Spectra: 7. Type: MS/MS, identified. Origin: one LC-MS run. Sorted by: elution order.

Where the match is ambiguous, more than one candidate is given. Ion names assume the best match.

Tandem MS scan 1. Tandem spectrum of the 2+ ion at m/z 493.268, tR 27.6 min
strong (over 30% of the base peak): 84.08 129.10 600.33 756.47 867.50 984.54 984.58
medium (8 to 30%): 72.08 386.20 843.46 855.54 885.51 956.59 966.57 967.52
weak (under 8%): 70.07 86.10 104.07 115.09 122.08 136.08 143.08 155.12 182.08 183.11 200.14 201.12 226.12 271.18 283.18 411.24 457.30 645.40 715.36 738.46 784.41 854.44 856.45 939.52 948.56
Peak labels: [(70.07, "immonium P"), (84.08, "immonium K-NH3"), (86.10, "immonium L/I"), (115.09, "a2"), (143.08, "b2"), (271.18, "b3"), (386.20, "b4"), (600.33, "y6"), (715.36, "y7"), (843.46, "y8"), (854.44, "b9")]
Proposed sequence: AAKDPGKGEL, 90%
Monoisotopic mass: 984.5240 Da | Taxon: Homo sapiens | Stretches of unproven order: P5-E9

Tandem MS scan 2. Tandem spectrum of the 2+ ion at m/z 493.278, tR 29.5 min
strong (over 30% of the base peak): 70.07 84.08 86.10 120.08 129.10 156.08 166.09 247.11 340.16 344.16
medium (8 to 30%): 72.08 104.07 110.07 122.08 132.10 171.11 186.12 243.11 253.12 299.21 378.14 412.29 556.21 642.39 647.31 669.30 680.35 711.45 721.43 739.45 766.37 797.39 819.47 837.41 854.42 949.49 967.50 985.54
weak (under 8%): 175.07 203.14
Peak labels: [(70.07, "immonium P"), (84.08, "immonium K-NH3"), (86.10, "immonium L/I"), (247.11, "y2"), (344.16, "y3"), (642.39, "b6"), (711.45, "a7"), (721.43, "b7-H2O"), (739.45, "b7"), (819.47, "b8-NH3")]
Proposed sequence: KIKNGTPPM, 90%
Monoisotopic mass: 984.5426 Da | Taxon: Homo sapiens | Stretches of unproven order: K1-T6, P8-M9

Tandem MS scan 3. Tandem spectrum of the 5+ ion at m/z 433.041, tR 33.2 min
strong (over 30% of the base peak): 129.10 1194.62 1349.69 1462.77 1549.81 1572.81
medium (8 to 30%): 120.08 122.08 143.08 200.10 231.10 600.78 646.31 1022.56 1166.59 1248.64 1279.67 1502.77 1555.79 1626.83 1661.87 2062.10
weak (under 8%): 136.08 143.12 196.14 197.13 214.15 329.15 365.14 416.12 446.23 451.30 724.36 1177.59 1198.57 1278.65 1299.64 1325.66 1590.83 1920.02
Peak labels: [(120.08, "immonium F"), (143.12, "a2"), (214.15, "a3"), (231.10, "y2"), (724.36, "y6"), (1549.81, "y13"), (1920.02, "y16"), (2062.10, "y18")]
Proposed sequence: VAAKLEPKSFKHTHIDKPD, 90%
Monoisotopic mass: 2160.1691 Da | Taxon: Homo sapiens | Stretches of unproven order: K4-E6, P7-T13, H14-K17, P18-D19

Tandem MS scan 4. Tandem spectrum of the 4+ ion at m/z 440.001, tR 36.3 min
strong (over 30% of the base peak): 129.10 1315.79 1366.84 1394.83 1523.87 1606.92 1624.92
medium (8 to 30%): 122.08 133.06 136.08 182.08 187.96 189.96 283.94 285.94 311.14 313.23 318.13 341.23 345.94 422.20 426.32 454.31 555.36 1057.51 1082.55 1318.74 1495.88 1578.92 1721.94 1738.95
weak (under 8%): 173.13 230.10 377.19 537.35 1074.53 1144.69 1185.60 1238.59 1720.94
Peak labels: [(133.06, "y1"), (313.23, "a3"), (341.23, "b3"), (426.32, "a4"), (454.31, "b4"), (537.35, "b5-H2O"), (555.36, "b5"), (1057.51, "y9-NH3"), (1074.53, "y9"), (1144.69, "b10"), (1185.60, "y10-NH3"), (1366.84, "a12"), (1394.83, "b12"), (1495.88, "a13"), (1523.87, "b13"), (1606.92, "b14-H2O"), (1624.92, "b14")]
Proposed sequence: RAIITKSFARIHETN, 99%
Monoisotopic mass: 1755.9744 Da | Taxon: Homo sapiens | Stretches of unproven order: R1-I3, S7-R10, I11-H12

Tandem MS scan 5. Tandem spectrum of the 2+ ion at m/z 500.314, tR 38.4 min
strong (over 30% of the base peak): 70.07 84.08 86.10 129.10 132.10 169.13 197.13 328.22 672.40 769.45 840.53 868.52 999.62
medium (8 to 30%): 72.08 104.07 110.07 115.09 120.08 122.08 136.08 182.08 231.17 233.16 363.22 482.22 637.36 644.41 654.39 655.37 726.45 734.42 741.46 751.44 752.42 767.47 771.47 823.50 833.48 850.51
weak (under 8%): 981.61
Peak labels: [(70.07, "immonium P"), (72.08, "immonium V"), (84.08, "immonium K-NH3"), (86.10, "immonium L/I"), (132.10, "y1"), (169.13, "int. PV-CO"), (197.13, "int. PV"), (231.17, "y2"), (328.22, "y3"), (644.41, "a6"), (654.39, "b6-H2O"), (655.37, "b6-NH3"), (672.40, "b6"), (741.46, "a7"), (751.44, "b7-H2O"), (752.42, "b7-NH3"), (769.45, "b7"), (840.53, "a8"), (850.51, "b8-H2O"), (868.52, "b8"), (999.62, "p")]
Proposed sequence: KSKNLTPVL, 90%
Monoisotopic mass: 998.6124 Da | Taxon: Homo sapiens | Stretches of unproven order: K1-T6

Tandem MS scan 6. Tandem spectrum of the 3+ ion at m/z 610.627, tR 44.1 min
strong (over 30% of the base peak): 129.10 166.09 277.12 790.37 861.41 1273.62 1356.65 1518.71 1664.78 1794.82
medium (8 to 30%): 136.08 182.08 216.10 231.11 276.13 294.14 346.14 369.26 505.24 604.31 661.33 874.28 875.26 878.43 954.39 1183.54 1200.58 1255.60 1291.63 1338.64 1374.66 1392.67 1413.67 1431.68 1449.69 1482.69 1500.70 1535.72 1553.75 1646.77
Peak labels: [(166.09, "y1"), (216.10, "int. SQ"), (276.13, "y2-H2O"), (277.12, "y2-NH3"), (294.14, "y2"), (505.24, "b5"), (604.31, "b6"), (661.33, "b7"), (790.37, "b8"), (861.41, "b9"), (1273.62, "b14-H2O"), (1291.63, "b14"), (1374.66, "b15-H2O"), (1392.67, "b15"), (1431.68, "b16-H2O"), (1449.69, "b16"), (1518.71, "b17-H2O"), (1646.77, "b18-H2O"), (1664.78, "b18")]
Proposed sequence: KGFGDVGEAKGGSTTGSQF, 99%
Monoisotopic mass: 1828.8592 Da | Taxon: Homo sapiens | Stretches of unproven order: K1-D5, K10-T14

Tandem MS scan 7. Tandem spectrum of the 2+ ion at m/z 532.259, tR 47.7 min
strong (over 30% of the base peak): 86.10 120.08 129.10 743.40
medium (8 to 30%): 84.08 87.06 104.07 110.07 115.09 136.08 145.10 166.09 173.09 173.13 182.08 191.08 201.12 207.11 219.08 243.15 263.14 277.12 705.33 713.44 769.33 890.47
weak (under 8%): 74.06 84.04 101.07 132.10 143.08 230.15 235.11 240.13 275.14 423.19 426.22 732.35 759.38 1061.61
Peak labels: [(74.06, "immonium T"), (84.08, "immonium K-NH3"), (86.10, "immonium L/I"), (136.08, "immonium Y"), (173.13, "a2"), (182.08, "y1"), (201.12, "b2"), (423.19, "int. YSAT"), (732.35, "y6")]
Proposed sequence: ISMYSATKY, 90%
Monoisotopic mass: 1062.5056 Da | Taxon: Homo sapiens | Stretches of unproven order: I1-S2, Y4-K8

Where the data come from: Organisms in this study: Homo sapiens and Human immunodeficiency virus 1. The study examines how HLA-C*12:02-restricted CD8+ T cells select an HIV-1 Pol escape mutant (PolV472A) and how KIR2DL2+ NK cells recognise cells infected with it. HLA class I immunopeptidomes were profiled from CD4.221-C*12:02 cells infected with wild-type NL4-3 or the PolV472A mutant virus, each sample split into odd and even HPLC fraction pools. Sample details: strain: CD4.221-C*12:02; material: B lymphoblastoid cells; treatment: HIV-1 NL4-3 infection; genotype: virus wild type; time: 3 days post infection; extract: HLA class I peptides (W6/32 immunoprecipitation); fraction: even fraction pool. The peptides went into the measurement without being digested by a protease. The peptides were measured on Q Exactive HF.